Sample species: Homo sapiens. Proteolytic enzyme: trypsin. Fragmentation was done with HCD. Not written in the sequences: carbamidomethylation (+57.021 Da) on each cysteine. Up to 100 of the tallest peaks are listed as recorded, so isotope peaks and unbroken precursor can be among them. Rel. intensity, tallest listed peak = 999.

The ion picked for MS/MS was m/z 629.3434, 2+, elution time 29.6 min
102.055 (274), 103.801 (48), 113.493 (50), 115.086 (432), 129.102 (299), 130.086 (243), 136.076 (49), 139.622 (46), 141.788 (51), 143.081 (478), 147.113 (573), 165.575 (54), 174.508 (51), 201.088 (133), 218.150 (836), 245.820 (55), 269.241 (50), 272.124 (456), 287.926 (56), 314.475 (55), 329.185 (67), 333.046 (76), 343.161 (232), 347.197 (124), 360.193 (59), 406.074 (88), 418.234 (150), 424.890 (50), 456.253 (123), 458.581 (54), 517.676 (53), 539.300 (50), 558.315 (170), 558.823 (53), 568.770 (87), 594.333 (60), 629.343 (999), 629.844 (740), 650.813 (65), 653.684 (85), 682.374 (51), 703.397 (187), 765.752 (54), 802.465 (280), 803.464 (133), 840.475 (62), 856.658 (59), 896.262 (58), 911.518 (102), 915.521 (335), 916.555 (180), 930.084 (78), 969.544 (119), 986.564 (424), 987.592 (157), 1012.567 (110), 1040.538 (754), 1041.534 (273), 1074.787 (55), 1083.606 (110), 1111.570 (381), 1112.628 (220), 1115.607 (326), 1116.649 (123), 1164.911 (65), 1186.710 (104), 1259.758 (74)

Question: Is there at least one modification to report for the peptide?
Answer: No, nothing to report.

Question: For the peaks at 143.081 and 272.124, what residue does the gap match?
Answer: They sit 129.043 apart, and that matches glutamate (E) (residue mass 129.043).

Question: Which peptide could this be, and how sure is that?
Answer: AAEALVREAEAK
Confidence: 99%

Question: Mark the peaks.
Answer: 147.113 = y1; 218.150 = y2; 347.197 = y3; 418.234 = y4; 915.521 = y8; 986.564 = y9; 1115.607 = y10; 143.081 = b2; 272.124 = b3; 343.161 = b4; 1040.538 = b10; 1111.570 = b11; 129.102 = y1-H2O; 130.086 = y1-NH3; 329.185 = y3-H2O; 969.544 = y9-NH3; 115.086 = a2; 629.343 = prec^2+; 201.088 = internal AE; 102.055 = immonium E; 629.844 = prec^2+ isotope; 1041.534 = b10 isotope